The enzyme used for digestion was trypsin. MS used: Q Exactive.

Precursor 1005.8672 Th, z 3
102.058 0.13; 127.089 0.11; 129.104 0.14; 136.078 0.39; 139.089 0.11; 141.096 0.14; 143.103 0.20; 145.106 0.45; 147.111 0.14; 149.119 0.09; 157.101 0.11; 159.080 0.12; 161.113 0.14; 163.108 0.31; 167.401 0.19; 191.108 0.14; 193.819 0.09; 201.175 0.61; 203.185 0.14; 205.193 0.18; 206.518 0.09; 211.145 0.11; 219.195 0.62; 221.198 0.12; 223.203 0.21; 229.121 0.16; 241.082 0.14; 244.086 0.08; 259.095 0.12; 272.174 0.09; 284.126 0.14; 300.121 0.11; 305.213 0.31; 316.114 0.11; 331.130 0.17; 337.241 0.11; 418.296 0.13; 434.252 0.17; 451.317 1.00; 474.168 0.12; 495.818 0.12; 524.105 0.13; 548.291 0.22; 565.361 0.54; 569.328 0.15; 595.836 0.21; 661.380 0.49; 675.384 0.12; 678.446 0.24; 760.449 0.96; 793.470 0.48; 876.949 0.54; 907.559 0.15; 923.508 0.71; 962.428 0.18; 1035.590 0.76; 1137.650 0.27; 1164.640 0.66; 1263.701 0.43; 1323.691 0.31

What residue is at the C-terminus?
K, that is, lysine.

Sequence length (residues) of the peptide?
21 residues.

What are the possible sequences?
[iTRAQ8plex]-ENLVYLTADSENVVEELDLNK[iTRAQ8plex] 0.99

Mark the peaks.
ion	m/z
y(1)	451.317
y(2)	565.361
y(3)	678.446
y(4)	793.470
y(6)	1035.590
y(7)	1164.640
y(8)	1263.701
b(1)	434.252
b(2)	548.291
b(3)	661.380
b(4)	760.449
b(5)	923.508
b(7)	1137.650
b(9)	1323.691
imm Y	136.078
cleaved tag	305.213

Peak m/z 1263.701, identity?
m/z 1263.701 = y(8); the last 8 residues (VEELDLNK), charge 1+.

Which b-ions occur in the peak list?
b1, b2, b3, b4, b5, b7 and b9.

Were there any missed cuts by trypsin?
No, none.